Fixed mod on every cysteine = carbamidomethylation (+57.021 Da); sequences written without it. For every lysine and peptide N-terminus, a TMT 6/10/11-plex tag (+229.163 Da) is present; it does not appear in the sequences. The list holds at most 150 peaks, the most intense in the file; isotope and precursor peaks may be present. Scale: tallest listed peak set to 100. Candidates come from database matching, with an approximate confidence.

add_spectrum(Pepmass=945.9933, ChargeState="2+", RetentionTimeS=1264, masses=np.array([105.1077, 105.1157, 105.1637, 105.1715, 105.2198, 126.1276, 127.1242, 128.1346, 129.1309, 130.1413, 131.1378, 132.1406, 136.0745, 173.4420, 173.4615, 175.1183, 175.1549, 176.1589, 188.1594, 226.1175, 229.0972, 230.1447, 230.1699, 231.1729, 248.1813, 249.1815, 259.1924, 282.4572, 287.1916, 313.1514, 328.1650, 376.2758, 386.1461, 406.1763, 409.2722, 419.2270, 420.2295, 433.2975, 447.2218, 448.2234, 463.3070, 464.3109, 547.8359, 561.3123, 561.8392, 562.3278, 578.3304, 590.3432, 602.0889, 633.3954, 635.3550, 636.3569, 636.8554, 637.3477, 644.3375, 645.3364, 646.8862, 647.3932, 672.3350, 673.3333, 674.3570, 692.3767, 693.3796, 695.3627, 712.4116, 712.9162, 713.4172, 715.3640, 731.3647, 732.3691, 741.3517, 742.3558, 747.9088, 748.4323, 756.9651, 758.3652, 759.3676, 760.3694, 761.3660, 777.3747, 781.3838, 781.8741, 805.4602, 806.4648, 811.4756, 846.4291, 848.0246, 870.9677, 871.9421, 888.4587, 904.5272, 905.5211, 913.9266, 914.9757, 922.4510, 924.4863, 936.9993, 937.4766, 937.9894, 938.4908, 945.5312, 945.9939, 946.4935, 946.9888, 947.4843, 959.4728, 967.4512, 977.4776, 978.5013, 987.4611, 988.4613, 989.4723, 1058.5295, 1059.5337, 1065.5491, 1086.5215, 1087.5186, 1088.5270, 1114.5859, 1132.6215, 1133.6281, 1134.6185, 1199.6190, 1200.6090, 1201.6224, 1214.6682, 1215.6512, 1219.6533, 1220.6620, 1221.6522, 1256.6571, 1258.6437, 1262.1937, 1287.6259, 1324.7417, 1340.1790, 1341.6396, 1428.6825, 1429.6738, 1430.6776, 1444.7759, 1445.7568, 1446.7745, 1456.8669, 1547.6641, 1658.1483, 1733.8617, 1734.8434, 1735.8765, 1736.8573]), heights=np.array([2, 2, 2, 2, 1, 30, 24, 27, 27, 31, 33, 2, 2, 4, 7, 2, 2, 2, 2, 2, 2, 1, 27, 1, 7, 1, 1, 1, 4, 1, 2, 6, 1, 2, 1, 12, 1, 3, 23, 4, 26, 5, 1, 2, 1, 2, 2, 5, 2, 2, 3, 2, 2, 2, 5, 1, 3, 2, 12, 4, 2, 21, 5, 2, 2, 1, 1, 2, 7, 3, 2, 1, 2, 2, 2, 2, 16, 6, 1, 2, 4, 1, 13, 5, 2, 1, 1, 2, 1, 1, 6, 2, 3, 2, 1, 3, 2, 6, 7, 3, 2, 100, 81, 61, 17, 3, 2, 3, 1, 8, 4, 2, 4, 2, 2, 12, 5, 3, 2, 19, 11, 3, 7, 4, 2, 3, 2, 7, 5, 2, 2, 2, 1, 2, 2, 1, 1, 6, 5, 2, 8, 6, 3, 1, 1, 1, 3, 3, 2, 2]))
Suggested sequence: GCPQSPMVIGGDSK (99%)
Elemental formula: C74[13C]8H137N19[15N]2O25S2
Theoretical neutral mass: 1889.9745 Da
Error: -1.3 ppm
Share of listed intensity explained: 81%
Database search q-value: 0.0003
Explained peaks:
126.1276 reporter
127.1242 reporter
128.1346 reporter
129.1309 reporter
130.1413 reporter
131.1378 reporter
132.1406 reporter 13C
226.1175 int PQ
230.1699 cleaved tag
231.1729 cleaved tag 13C
259.1924 a1
287.1916 b1
313.1514 int PQS
376.2758 y1
386.1461 int CPQ
419.2270 a2
420.2295 a2 13C
447.2218 b2
448.2234 b2 13C
463.3070 y2
464.3109 y2 13C
561.3123 y3-NH3
578.3304 y3
635.3550 y4
636.3569 y4 13C
644.3375 a4
645.3364 a4 13C
672.3350 b4
673.3333 b4 13C
674.3570 y11++
692.3767 y5
693.3796 y5 13C
731.3647 a5
732.3691 a5 13C
741.3517 b5-H2O
742.3558 b5-H2O 13C
759.3676 b5
760.3694 b5 13C
761.3660 b5 13C2
805.4602 y6
806.4648 y6 13C
904.5272 y7
936.9993 precursor-H2O++
937.4766 precursor-NH3++
945.9939 precursor++
946.4935 precursor++ 13C
946.9888 precursor++ 13C2
947.4843 precursor++ 13C3
987.4611 b7
988.4613 b7 13C
989.4723 b7 13C2
1058.5295 a8
1059.5337 a8 13C
1086.5215 b8
1087.5186 b8 13C
1088.5270 b8 13C2
1132.6215 y9
1133.6281 y9 13C
1199.6190 b9
1219.6533 y10
1220.6620 y10 13C
1428.6825 b12
1429.6738 b12 13C
1430.6776 b12 13C2
1444.7759 y12

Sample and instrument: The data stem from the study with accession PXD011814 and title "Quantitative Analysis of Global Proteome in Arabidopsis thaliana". Sample origin: Arabidopsis thaliana. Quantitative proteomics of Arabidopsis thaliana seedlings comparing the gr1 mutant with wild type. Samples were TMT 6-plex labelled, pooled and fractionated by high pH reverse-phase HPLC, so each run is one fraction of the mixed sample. The sample: material: seedling. Digestion protease: trypsin. Instrument: Q Exactive (fragmentation by HCD).